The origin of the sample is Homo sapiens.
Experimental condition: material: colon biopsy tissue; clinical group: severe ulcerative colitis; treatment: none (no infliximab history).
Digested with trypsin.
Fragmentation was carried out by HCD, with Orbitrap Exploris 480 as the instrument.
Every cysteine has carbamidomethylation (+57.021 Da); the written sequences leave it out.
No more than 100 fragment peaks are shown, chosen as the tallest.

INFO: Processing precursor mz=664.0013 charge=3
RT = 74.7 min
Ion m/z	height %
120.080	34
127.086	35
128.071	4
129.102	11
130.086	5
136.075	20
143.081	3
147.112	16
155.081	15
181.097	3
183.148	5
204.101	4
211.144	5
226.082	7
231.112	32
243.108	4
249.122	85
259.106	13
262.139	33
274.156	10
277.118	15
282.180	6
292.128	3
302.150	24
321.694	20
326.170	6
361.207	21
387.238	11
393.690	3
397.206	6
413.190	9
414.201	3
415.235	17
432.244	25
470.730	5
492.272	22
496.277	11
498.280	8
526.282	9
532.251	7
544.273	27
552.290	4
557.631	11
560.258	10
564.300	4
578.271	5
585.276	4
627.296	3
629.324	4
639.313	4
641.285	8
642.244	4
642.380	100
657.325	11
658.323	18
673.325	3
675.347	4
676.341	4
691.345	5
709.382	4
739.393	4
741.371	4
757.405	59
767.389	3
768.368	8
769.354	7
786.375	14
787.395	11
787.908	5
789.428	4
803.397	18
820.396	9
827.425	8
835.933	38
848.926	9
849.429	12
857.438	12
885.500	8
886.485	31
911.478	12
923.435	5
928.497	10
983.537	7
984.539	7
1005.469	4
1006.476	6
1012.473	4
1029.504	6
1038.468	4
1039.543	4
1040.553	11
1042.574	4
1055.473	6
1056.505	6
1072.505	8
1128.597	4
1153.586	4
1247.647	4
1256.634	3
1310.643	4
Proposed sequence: EFPGFLENQK[Carbamyl]DPLAVDK
Conf.: good, 90%
Mods: carbamylation on K10
Theoretical neutral mass: 1988.9844 Da
Share of listed intensity explained: 59%
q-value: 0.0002
Species: Homo sapiens
Precursor neutral mass: 1988.982 Da
Order taken from the database: E1-F2, P3-L6, N8-Q9, P12-L13
Labelled peaks: 147.11 -> y1; 262.14 -> y2; 361.21 -> y3; 432.24 -> y4; 642.38 -> y6; 321.69 -> y6^2; 757.41 -> y7; 928.50 -> y8; 857.44 -> y15^2; 277.12 -> b2; 691.35 -> b6; 820.40 -> b7; 129.10 -> y1-H2O; 130.09 -> y1-NH3; 739.39 -> y7-H2O; 911.48 -> y8-NH3; 1039.54 -> y9-NH3; 1153.59 -> y10-NH3; 848.93 -> y15-NH3^2; 259.11 -> b2-H2O; 673.33 -> b6-H2O; 249.12 -> a2; 658.32 -> precursor-NH3^3; 127.09 -> internal-PG-CO; 155.08 -> internal-PG; 183.15 -> internal-PL-CO; 211.14 -> internal-PL; 243.11 -> internal-NQ; 282.18 -> internal-PLA; 302.15 -> internal-FPG; 326.17 -> internal-DPL; 397.21 -> internal-DPLA; 415.24 -> internal-PGFL; 496.28 -> internal-PLAVD; 544.27 -> internal-PGFLE; 120.08 -> Imm-F; 849.43 -> y15-NH3^2 M+1